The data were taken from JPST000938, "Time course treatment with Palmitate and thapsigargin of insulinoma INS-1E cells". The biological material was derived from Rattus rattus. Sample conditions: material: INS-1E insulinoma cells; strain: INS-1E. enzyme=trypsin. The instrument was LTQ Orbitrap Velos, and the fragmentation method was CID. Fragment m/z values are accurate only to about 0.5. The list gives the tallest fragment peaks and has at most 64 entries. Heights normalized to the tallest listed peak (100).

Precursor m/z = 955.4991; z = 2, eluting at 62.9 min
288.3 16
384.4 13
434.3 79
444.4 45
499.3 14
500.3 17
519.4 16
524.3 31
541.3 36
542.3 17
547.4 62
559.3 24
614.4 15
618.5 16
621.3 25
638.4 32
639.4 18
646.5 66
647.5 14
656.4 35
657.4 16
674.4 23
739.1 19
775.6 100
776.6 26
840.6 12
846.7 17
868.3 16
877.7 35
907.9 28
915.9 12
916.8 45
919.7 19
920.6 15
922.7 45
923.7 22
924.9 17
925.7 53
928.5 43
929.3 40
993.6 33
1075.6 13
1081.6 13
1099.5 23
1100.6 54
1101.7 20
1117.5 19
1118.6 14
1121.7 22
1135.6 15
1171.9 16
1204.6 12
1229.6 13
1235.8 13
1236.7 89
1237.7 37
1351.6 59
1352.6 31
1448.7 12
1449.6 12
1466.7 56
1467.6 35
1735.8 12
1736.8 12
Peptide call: [iTRAQ8plex]-ELVEFAQDDDRLR (firm, 99%)
Mods: an iTRAQ 8-plex tag on the N-terminus | Error: -0.6 ppm | Intensity explained: 57% | Backbone bonds with an ion: 12 of 12 | Residues whose order the peaks leave open: none
Fragment assignments:
288.3 16 y2
384.4 13 n/a
434.3 79 b1
444.4 45 y3
499.3 14 n/a
500.3 17 n/a
519.4 16 a2
524.3 31 n/a
541.3 36 n/a
542.3 17 n/a
547.4 62 b2
559.3 24 y4
614.4 15 n/a
618.5 16 a3
621.3 25 n/a
638.4 32 n/a
639.4 18 n/a
646.5 66 b3
647.5 14 b3 isotope
656.4 35 y5-H2O
657.4 16 n/a
674.4 23 y5
739.1 19 y12 2+
775.6 100 b4
776.6 26 b4 isotope
840.6 12 n/a
846.7 17 n/a
868.3 16 n/a
877.7 35 n/a
907.9 28 n/a
915.9 12 n/a
916.8 45 n/a
919.7 19 n/a
920.6 15 n/a
922.7 45 b5
923.7 22 b5 isotope
924.9 17 n/a
925.7 53 n/a
928.5 43 n/a
929.3 40 n/a
993.6 33 b6
1075.6 13 n/a
1081.6 13 n/a
1099.5 23 n/a
1100.6 54 n/a
1101.7 20 n/a
1117.5 19 y9-H2O
1118.6 14 n/a
1121.7 22 b7
1135.6 15 y9
1171.9 16 n/a
1204.6 12 n/a
1229.6 13 n/a
1235.8 13 n/a
1236.7 89 b8
1237.7 37 b8 isotope
1351.6 59 b9
1352.6 31 b9 isotope
1448.7 12 b10-H2O
1449.6 12 n/a
1466.7 56 b10
1467.6 35 b10 isotope
1735.8 12 b12
1736.8 12 b12 isotope